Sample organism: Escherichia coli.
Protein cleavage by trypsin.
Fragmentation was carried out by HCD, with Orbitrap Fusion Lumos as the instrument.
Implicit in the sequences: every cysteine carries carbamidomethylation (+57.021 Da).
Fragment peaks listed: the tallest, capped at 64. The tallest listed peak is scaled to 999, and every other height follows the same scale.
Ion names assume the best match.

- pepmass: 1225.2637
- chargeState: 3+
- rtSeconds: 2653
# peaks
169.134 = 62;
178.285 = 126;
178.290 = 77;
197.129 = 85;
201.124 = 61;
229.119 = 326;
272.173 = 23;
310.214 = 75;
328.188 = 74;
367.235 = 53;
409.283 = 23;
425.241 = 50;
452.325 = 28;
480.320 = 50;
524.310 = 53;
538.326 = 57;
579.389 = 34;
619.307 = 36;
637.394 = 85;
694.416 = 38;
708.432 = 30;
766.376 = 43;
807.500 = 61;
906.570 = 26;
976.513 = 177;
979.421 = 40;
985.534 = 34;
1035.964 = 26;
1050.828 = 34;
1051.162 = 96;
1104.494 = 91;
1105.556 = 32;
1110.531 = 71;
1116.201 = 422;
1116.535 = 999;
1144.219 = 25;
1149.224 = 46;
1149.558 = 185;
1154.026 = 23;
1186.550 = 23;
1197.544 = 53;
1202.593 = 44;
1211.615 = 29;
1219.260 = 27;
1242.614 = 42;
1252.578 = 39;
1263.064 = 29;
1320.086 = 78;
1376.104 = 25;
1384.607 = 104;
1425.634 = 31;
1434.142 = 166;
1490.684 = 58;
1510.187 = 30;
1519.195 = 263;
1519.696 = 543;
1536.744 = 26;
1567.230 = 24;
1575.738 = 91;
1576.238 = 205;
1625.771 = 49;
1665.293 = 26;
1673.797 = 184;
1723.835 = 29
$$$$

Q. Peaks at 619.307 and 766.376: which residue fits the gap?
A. Taking the difference yields 147.069, in agreement with phenylalanine (F), residue mass 147.068.

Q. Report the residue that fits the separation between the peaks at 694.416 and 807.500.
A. The spacing comes out at 113.084. That corresponds to leucine or isoleucine (L/I), residue mass 113.084.

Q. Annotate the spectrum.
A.
internal-VP-CO: 169.134
internal-VP: 197.129
a2: 201.124
b2: 229.119
internal-PVL: 310.214
b3: 328.188
internal-PVLG: 367.235
internal-VPVL: 409.283
b4: 425.241
internal-PVLGI: 480.320
b5: 524.310
internal-PVLGIV: 579.389
y7: 619.307
b6: 637.394
b7: 694.416
y8: 766.376
b8: 807.500
b9: 906.570
y10: 976.513
y18^2+: 979.421
y19^2+: 1035.964
y20^2+: 1104.494
y11: 1105.556
b20-H2O^2+: 1110.531
y31^3+: 1116.201
y31^3+ iso1: 1116.535
y32^3+: 1149.224
y21^2+: 1154.026
y22^2+: 1197.544
p-H2O^3+: 1219.260
y12: 1242.614
y23^2+: 1263.064
y24^2+: 1320.086
y25-NH3^2+: 1376.104
y25^2+: 1384.607
y26-NH3^2+: 1425.634
y26^2+: 1434.142
y27^2+: 1490.684
y28-H2O^2+: 1510.187
y28^2+: 1519.195
y28^2+ iso1: 1519.696
y29-NH3^2+: 1567.230
y29^2+: 1575.738
y29^2+ iso1: 1576.238
y31-NH3^2+: 1665.293
y31^2+: 1673.797

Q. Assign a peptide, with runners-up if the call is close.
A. {"VEVPVLGIVENMSVHICSNCGHHEPIFGTGGAEK": "near certain, 99%"}